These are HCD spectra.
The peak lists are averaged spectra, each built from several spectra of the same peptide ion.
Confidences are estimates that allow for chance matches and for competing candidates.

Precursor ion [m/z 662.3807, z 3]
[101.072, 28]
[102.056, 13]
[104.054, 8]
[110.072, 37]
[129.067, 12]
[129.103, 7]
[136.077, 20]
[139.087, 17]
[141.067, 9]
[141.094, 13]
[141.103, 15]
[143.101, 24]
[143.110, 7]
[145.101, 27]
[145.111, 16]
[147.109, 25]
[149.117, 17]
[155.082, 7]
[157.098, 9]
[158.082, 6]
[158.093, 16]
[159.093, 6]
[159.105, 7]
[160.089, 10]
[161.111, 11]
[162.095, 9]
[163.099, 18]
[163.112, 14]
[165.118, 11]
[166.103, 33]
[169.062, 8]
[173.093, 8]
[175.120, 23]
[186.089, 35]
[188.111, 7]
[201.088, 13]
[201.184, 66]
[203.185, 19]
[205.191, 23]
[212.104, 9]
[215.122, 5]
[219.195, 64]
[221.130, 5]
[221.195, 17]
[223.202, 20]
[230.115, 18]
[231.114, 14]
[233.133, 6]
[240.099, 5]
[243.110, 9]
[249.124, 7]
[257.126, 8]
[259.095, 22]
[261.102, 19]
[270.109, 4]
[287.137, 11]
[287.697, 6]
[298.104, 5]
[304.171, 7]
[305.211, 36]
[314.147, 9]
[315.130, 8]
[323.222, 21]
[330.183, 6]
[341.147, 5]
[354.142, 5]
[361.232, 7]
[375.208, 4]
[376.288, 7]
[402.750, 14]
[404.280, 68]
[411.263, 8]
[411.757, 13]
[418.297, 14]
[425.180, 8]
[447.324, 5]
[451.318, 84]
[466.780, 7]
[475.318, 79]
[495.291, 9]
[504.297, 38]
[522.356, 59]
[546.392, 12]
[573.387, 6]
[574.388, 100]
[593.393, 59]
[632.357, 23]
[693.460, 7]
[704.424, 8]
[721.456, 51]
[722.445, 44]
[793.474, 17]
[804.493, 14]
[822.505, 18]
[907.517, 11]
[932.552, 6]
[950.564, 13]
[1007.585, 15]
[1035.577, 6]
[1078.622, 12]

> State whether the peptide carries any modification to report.
Yes, the peptide bears an iTRAQ 8-plex tag on the N-terminus and an iTRAQ 8-plex tag on K14.

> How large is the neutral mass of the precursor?
Neutral mass = 3 × (m/z − 1.00728) = 1984.120 Da.

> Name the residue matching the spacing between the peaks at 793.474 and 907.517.
Difference 114.043, in line with asparagine (N) (residue mass 114.043).

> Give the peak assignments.
574.388 = b3 | 451.318 = y1 | 475.318 = b2 | 404.280 = b1 | 522.356 = y2 | 593.393 = y3 | 721.456 = b4 | 305.211 = tag ion | 101.072 = imm Q | 822.505 = b5 | 793.474 = y5 | 1007.585 = b7 | 804.493 = b5-H2O | 102.056 = imm E | 950.564 = b6 | 546.392 = a3 | 1078.622 = b8 | 907.517 = y6 | 287.137 = int(TQG) | 243.110 = int(GAN) | 314.147 = int(GANA) | 704.424 = y4-H2O | 257.126 = int(QGA) | 315.130 = int(NAE) | 376.288 = a1 | 693.460 = a4 | 1035.577 = y8 | 932.552 = b6-H2O | 447.324 = a2

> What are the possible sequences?
[iTRAQ8plex]-VAVFTQGANAEAAK[iTRAQ8plex]
Conf.: 99%